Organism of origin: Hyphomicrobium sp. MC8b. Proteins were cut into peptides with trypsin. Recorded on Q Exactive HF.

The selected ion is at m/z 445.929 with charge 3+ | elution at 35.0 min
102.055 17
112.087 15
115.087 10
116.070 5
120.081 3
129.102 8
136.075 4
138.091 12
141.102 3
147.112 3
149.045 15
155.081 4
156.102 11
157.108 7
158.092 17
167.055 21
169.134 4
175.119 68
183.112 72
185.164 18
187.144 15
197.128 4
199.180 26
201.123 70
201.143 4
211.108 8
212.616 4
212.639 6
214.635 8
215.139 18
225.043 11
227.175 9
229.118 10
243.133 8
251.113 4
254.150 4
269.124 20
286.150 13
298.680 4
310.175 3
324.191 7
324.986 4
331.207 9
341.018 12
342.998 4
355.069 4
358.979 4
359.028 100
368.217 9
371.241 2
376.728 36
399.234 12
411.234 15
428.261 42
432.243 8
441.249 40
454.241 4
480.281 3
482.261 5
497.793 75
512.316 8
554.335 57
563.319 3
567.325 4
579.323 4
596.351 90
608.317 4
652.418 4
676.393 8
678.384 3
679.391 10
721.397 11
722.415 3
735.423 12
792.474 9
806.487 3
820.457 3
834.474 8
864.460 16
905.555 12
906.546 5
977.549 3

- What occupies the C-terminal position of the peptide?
  It is arginine (R).

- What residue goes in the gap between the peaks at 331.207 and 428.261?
  Measured gap 97.054 versus residue mass 97.053: a match to proline (P).

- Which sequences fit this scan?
  1) EVLLERPAPGVR (99%)

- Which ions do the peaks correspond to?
  a1 = 102.06, Imm-R-NH3 = 112.09, PG internal = 155.08, y1-H2O = 157.11, y1-NH3 = 158.09, y1 = 175.12, LL-CO internal = 199.18, a2 = 201.12, b2-H2O = 211.11, y4²⁺ = 214.64, LE-CO internal = 215.14, LL internal = 227.18, b2 = 229.12, LE internal = 243.13, PGV internal = 254.15, ER internal = 286.15, y6²⁺ = 298.68, b3-H2O = 324.19, y3 = 331.21, y7-NH3²⁺ = 368.22, y7²⁺ = 376.73, LER internal = 399.23, y4-NH3 = 411.23, y4 = 428.26, y8-H2O²⁺ = 432.24, y8²⁺ = 441.25, ERPA internal = 454.24, y9²⁺ = 497.79, LLER internal = 512.32, y10²⁺ = 554.34, y6-NH3 = 579.32, y6 = 596.35, b6-H2O = 722.42, y7-NH3 = 735.42, b7-NH3 = 820.46, y8-NH3 = 864.46, y9-NH3 = 977.55

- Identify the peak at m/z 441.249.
  At m/z 441.249 the ion is y8²⁺, which denotes the last 8 residues (ERPAPGVR), charge 2+.